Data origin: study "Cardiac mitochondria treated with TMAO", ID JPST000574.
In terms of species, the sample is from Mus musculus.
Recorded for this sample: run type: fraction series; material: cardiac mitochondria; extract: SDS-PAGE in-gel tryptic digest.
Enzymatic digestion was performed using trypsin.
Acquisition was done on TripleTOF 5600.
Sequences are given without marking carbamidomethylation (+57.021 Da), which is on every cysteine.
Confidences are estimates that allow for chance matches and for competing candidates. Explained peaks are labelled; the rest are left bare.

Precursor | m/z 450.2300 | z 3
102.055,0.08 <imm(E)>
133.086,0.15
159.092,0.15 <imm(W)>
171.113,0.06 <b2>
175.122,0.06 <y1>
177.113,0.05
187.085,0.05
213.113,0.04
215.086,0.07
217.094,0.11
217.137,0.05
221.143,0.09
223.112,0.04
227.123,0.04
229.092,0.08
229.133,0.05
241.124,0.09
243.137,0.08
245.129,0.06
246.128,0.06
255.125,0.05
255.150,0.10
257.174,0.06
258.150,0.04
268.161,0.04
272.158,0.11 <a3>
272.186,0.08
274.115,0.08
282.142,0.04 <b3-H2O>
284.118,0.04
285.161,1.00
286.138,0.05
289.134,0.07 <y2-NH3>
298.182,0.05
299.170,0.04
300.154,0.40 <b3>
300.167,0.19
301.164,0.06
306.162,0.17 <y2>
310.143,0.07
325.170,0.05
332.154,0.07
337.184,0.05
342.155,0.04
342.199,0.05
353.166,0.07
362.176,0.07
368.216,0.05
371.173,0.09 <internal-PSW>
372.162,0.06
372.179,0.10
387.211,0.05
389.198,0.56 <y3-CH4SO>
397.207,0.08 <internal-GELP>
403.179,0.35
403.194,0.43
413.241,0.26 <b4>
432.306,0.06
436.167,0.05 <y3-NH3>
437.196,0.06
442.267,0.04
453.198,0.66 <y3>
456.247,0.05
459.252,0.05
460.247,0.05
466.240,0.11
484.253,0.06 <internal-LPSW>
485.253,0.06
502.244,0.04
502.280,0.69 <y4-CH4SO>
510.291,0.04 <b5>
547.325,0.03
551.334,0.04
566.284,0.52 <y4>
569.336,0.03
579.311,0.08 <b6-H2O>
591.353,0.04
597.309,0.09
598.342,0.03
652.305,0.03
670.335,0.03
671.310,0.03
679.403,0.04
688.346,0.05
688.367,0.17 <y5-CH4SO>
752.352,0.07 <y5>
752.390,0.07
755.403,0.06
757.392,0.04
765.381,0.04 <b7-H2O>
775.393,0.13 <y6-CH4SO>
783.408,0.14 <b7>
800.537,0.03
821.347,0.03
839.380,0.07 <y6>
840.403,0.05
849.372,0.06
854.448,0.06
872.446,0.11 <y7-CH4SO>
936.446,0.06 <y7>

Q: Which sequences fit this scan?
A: LGELPSWIM[Oxidation]MR - high

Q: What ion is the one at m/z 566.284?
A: For m/z 566.284, the assignment is y4: the last 4 residues (IMMR), charge 1+.